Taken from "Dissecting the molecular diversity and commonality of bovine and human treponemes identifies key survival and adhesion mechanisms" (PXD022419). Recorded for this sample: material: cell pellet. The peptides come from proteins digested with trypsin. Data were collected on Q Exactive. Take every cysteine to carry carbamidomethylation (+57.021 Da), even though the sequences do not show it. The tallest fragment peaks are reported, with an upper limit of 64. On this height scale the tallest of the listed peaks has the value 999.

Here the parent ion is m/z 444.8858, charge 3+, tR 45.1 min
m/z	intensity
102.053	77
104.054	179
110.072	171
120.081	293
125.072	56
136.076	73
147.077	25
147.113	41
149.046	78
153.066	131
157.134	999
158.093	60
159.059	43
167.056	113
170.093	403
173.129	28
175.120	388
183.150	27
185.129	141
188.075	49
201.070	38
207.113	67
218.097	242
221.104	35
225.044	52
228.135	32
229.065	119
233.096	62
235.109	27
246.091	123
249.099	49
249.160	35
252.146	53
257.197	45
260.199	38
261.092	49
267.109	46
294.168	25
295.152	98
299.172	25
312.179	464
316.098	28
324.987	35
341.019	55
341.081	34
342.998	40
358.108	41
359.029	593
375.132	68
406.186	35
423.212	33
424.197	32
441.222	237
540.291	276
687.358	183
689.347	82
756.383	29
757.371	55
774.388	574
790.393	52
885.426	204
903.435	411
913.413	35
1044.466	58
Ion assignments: 175.120 y1; 312.179 y2; 441.222 y3; 540.291 y4; 687.358 y5; 774.388 y6; 903.435 y7; 185.129 b2; 299.172 b3; 158.093 y1-NH3; 294.168 y2-H2O; 295.152 y2-NH3; 423.212 y3-H2O; 424.197 y3-NH3; 756.383 y6-H2O; 757.371 y6-NH3; 885.426 y7-H2O; 157.134 a2; 207.113 internal SF-CO; 218.097 internal NM-CO; 228.135 internal IN; 233.096 internal ME-CO; 235.109 internal SF; 246.091 internal NM; 249.099 internal EH-H2O; 261.092 internal ME; 267.109 internal EH; 375.132 internal NME; 104.054 imm. M; 110.072 imm. H; 120.081 imm. F
Putative peptide: AINMESFVEHR (99%)
PTMs: none
Calculated monoisotopic mass: 1331.6292 Da
Precursor error: +4.8 ppm
Share of listed intensity explained: 68%
Cleavages seen: 9 of 10
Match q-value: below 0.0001
Precursor neutral mass: 1331.636 Da